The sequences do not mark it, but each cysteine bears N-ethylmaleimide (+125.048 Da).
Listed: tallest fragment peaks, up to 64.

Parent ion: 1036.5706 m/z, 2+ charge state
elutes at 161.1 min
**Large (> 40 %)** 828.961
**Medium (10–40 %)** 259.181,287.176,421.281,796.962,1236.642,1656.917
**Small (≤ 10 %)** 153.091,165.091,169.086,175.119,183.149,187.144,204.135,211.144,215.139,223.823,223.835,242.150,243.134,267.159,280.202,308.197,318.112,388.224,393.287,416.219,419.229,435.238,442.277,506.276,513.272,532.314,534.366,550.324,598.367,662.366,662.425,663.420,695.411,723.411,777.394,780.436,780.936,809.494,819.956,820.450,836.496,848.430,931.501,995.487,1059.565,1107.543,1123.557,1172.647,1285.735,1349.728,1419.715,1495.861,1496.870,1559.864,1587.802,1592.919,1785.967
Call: (+26.02)-FLEPPLILQFADGVAM(+15.99)LR, probability 85%
Mods: an acetaldehyde adduct on the N-terminus and oxidation on M16 | Calculated monoisotopic mass: 2071.1176 Da | Mass error: +4.4 ppm | Intensity explained: 89% | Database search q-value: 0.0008 | Protein match: Aspartate--tRNA ligase, cytoplasmic (AspRS, Q9XYM1) | Protein positions: 369-386 | Taxon: Drosophila melanogaster | Residues whose order the peaks leave open: F1-L2, P5-L6, Q9-F10, G13-V14, M16-L17
Interpreted peaks:
m/z 175.12: y(1)
m/z 183.15: internal PL-28
m/z 211.14: internal PL
m/z 215.14: internal LE-28
m/z 242.15: internal LQ
m/z 243.13: internal LE
m/z 259.18: a(2)
m/z 287.18: b(2)
m/z 308.20: internal PPL
m/z 388.22: a(3)
m/z 416.22: b(3)
m/z 421.28: internal PPLI
m/z 435.24: y(3)
m/z 442.28: y(4)-64
m/z 506.28: y(4)
m/z 513.27: b(4)
m/z 534.37: internal PPLIL
m/z 598.37: y(6)-64
m/z 662.37: y(6)
m/z 662.43: internal PPLILQ
m/z 695.41: a(6)
m/z 723.41: b(6)
m/z 777.39: y(7)
m/z 780.44: y(14)^2+
m/z 780.94: y(14)^2+ M+1
m/z 796.96: y(15)-64^2+
m/z 819.96: y(15)-18^2+
m/z 820.45: y(15)-17^2+
m/z 828.96: y(15)^2+
m/z 836.50: b(7)
m/z 848.43: y(8)
m/z 931.50: y(9)-64
m/z 1059.57: y(10)-64
m/z 1123.56: y(10)
m/z 1172.65: y(11)-64
m/z 1236.64: y(11)
m/z 1285.74: y(12)-64
m/z 1349.73: y(12)
m/z 1495.86: y(14)-64
m/z 1496.87: y(14)-64 M+1
m/z 1559.86: y(14)
m/z 1592.92: y(15)-64
m/z 1656.92: y(15)
m/z 1785.97: y(16)

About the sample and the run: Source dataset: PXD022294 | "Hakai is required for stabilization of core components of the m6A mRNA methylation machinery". Source organism: Drosophila melanogaster. Conditions of this sample: strain: S2R+; material: cells; silac mix: Hakai knockdown (heavy) vs lacZ control knockdown (light), forward. Proteolysis was carried out with trypsin. The instrument was Q Exactive Plus, and the fragmentation method was HCD.